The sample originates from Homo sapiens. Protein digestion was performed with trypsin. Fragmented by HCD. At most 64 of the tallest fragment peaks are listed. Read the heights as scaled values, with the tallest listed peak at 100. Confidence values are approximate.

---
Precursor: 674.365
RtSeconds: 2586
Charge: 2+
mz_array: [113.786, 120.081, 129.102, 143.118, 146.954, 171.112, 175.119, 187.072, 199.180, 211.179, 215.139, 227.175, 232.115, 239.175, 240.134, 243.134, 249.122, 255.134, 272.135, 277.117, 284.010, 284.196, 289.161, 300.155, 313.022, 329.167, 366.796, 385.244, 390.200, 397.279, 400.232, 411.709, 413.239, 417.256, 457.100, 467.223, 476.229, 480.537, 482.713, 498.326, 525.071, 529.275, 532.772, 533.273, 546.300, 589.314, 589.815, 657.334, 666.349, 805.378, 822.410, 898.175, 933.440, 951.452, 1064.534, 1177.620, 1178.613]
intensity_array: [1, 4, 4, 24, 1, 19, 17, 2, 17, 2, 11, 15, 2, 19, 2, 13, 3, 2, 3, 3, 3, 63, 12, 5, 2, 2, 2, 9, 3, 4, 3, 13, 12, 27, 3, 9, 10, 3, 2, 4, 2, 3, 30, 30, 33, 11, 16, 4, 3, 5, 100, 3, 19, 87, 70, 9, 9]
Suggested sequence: GLILEFEEKNR (confidence 0.99)
Monoisotopic mass: 1346.7194 Da | Bonds covered: 8 of 10 | Taxon: Homo sapiens | Neutral mass: 1346.715 Da | Order taken from the database: G1-L2, F6-E7
Peak assignments: 175.119 = y1; 289.161 = y2; 417.256 = y3; 546.300 = y4; 822.410 = y6; 411.709 = y6++; 951.452 = y7; 476.229 = y7++; 1064.534 = y8; 532.772 = y8++; 1177.620 = y9; 589.314 = y9++; 171.112 = b2; 284.196 = b3; 397.279 = b4; 272.135 = y2-NH3; 400.232 = y3-NH3; 529.275 = y4-NH3; 657.334 = y5-H2O; 329.167 = y5-H2O++; 805.378 = y6-NH3; 933.440 = y7-H2O; 467.223 = y7-H2O++; 143.118 = a2; 199.180 = int(LI-CO); 215.139 = int(LE-CO); 227.175 = int(LI); 243.134 = int(LE); 249.122 = int(EF-CO); 277.117 = int(EF); 390.200 = int(LEF); 120.081 = immonium F; 533.273 = y8++ 13C; 589.815 = y9++ 13C; 1178.613 = y9 13C